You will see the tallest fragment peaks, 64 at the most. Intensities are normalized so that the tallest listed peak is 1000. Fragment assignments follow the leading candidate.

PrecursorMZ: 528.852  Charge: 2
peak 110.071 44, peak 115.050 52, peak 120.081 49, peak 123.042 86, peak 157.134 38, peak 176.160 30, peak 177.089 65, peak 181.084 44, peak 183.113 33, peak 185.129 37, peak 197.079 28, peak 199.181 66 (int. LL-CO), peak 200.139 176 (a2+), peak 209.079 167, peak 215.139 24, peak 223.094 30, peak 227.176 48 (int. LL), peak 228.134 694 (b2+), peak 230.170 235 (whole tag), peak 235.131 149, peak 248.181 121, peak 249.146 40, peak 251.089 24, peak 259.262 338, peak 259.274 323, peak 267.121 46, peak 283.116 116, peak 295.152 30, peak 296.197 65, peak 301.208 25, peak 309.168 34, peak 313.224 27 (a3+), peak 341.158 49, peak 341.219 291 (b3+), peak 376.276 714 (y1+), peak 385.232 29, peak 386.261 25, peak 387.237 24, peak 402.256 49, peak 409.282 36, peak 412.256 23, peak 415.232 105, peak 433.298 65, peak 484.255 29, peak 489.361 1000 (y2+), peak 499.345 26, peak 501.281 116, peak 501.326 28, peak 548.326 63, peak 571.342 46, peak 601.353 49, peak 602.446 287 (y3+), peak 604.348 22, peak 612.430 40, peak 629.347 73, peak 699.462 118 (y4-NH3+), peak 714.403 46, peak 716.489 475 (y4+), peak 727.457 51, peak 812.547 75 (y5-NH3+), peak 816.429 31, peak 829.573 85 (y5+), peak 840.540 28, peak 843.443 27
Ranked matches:
#1 NLLNILK[TMT6plex]	0.55
#2 NLNLILK[TMT6plex]	0.20
The peaks leave doubt about the order of one residue pair.

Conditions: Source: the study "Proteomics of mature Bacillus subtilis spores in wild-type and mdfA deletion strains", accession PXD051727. Sampled organism(s): Bacillus subtilis PY79. Conditions of this sample: strain: PY79; material: mature spores; extract: high pH reversed-phase peptide fraction; fraction: 5. The peptides come from proteins digested with trypsin. The instrument was Orbitrap Fusion.